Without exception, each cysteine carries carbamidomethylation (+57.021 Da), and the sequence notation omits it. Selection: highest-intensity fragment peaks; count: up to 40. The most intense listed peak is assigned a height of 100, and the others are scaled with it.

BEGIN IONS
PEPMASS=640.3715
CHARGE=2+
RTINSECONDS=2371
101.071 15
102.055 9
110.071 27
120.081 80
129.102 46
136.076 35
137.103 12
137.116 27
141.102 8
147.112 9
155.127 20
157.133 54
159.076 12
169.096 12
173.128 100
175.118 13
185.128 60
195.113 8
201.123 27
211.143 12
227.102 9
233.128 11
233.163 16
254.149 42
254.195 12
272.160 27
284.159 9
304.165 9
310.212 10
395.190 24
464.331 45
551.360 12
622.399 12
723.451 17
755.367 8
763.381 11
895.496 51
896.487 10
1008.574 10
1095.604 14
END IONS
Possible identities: {"LASLGDTASPLVK[Label:13C(6)15N(2)]": "confident"}
PTMs: a heavy SILAC label on K13 | Theoretical neutral mass: 1278.7275 Da | From protein: Rho GTPase-activating protein 11A (ARHGAP11A, Q6P4F7) | Measured neutral mass: 1278.728 Da | Order not fixed by the main ion series: L1-A2, G5-D6, P10-L11
Interpreted peaks: 137.116 = y1-H2O, 155.127 = y1, 157.133 = a2, 185.128 = b2, 254.149 = b3-H2O, 254.195 = y2, 272.160 = b3, 310.212 = internal PLV, 464.331 = y4, 551.360 = y5, 622.399 = y6, 723.451 = y7, 895.496 = y9, 1008.574 = y10, 1095.604 = y11

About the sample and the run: The sample comes from Homo sapiens. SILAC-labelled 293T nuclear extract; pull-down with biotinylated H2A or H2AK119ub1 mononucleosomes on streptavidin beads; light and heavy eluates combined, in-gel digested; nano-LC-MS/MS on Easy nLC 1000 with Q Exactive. Conditions of this sample: strain: HEK293T; material: nuclear extract pull-down; extract: mononucleosome pull-down, in-gel digest; bait: H2AK119ub1 mononucleosome and unmodified H2A mononucleosome mixed. Digestion protease: trypsin. Data were collected with HCD fragmentation on Q Exactive.